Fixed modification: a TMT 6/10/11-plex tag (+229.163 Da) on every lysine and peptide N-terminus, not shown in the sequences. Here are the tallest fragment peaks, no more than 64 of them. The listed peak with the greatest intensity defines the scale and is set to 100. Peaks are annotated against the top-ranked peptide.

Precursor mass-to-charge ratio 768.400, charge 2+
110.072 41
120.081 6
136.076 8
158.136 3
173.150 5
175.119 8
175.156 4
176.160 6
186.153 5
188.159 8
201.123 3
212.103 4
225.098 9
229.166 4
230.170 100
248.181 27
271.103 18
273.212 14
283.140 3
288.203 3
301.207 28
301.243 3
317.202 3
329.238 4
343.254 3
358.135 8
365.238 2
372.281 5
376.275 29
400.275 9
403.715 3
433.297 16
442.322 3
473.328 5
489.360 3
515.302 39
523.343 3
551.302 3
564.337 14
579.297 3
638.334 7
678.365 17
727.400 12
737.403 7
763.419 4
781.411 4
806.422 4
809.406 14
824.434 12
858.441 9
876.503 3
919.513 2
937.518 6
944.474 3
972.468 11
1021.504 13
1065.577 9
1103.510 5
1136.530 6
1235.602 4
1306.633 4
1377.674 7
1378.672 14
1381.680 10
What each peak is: 376.275 (y1+) | 433.297 (y2+) | 564.337 (y3+) | 727.400 (y4+) | 858.441 (y5+) | 1021.504 (y6+) | 1136.530 (y7+) | 1235.602 (y8+) | 301.207 (b1+) | 400.275 (b2+) | 515.302 (b3+) | 678.365 (b4+) | 809.406 (b5+) | 972.468 (b6+) | 1103.510 (b7+) | 273.212 (a1+) | 372.281 (a2+) | 781.411 (a5+) | 944.474 (a6+) | 136.076 (imm(Y)) | 230.170 (whole tag)
Peptide: AVDYMYMGK (prob. 0.99)
PTMs: only the fixed ones
Calculated mass: 1534.7930 Da
Probable second peptide in the scan: SFSSVSLQLSHD (2+, m/z 768.40): 271.103 (y2+) | 358.135 (y3+) | 551.302 (b3+) | 638.334 (b4+) | 737.403 (b5+) | 824.434 (b6+) | 937.518 (b7+) | 1065.577 (b8+)

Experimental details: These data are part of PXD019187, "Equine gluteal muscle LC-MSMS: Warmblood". Sample species: Equus caballus. Experimental condition: strain: Warmblood; material: gluteus medius muscle; mixed groups: myofibrillar myopathy and control horses in one TMT10 set; extract: RIPA buffer protein extract, tryptic peptides. The digest was prepared with trypsin. For these measurements the instrument was Q Exactive HF.